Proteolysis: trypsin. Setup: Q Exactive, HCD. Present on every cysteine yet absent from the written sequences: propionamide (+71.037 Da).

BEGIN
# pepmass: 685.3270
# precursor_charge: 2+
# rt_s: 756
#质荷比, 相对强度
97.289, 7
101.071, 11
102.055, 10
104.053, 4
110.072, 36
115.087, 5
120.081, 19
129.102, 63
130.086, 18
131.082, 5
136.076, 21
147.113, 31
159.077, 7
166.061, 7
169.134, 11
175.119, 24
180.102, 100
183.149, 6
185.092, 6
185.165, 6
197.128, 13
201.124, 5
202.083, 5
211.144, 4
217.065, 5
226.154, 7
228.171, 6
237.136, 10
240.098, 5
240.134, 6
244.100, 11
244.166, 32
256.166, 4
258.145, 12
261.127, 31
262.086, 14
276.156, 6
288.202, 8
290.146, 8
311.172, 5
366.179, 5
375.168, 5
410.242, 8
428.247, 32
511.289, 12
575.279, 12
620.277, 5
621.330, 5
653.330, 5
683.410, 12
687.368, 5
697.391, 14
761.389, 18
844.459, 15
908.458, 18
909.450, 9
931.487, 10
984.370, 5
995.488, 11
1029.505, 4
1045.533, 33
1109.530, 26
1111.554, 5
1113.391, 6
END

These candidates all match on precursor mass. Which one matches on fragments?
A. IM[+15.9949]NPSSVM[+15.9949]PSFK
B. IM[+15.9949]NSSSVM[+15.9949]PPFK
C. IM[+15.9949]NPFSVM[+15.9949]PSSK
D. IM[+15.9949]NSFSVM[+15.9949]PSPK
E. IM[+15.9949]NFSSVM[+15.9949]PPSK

Option: D; peptide: IM[+15.9949]NSFSVM[+15.9949]PSPK. Ion matches (b and y): 5 for A, 6 for B, 5 for C, 10 for D and 8 for E.

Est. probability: 99%
Interpreted peaks: 104.05 is M immonium | 120.08 is F immonium | 129.10 is y1-H2O | 130.09 is y1-NH3 | 147.11 is y1 | 197.13 is b2-CH4SO | 226.15 is y2-H2O | 244.17 is y2 | 261.13 is b2 | 311.17 is b3-CH4SO | 375.17 is b3 | 410.24 is y4-H2O | 428.25 is y4 | 511.29 is y5-CH4SO | 575.28 is y5 | 620.28 is y11-NH3(2+) | 653.33 is precursor-CH4SO(2+) | 697.39 is y7-CH4SO | 761.39 is y7 | 844.46 is y8-CH4SO | 908.46 is y8 | 931.49 is y9-CH4SO | 995.49 is y9 | 1045.53 is y10-CH4SO | 1109.53 is y10